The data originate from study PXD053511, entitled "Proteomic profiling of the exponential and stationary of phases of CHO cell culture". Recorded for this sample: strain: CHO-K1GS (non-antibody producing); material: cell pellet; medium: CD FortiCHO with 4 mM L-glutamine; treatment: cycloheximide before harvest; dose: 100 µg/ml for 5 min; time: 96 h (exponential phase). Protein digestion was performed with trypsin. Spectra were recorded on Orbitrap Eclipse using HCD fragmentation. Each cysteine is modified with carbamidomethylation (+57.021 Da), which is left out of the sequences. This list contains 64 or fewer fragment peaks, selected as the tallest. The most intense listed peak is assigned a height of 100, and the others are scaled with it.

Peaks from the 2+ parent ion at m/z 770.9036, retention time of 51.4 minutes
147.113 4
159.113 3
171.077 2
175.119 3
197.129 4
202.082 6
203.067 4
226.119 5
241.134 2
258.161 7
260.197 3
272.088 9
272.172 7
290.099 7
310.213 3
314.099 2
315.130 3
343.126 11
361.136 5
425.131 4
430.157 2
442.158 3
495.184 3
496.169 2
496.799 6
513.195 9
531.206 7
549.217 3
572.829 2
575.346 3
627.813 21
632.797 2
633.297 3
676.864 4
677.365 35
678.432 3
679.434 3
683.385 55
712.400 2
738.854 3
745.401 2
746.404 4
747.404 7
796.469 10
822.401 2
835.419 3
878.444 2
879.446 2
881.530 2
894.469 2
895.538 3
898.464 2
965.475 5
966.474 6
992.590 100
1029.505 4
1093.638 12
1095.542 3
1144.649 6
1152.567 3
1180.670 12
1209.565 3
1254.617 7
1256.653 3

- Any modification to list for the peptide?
  None.

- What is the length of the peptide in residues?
  It has 15 residues.

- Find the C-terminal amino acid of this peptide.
  Arginine (R).

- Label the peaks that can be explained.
  175.119 is y1 +R, 272.172 is y2 +P, 683.385 is y6, 796.469 is y7 +I, 895.538 is y8 +V, 992.590 is y9 +P, 496.799 is y9(2+), 1093.638 is y10 +T, 1180.670 is y11 +S, 203.067 is b2 +SD, 290.099 is b3 +S, 361.136 is b4 +A, 549.217 is b6 +ST, 272.088 is b3-18, 343.126 is b4-18, 430.157 is b5-18, 531.206 is b6-18, 197.129 is int. PV, 226.119 is int. PQ, 310.213 is int. PVI

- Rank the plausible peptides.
  SDSASTPVIPQSVPR
Probability: 99%
Other possibilities: none
Probably mixed in: SVGGSGGGSFGDSLVTR (2+), giving 747.404 is y7, 894.469 is y8, 1095.542 is y11, 1152.567 is y12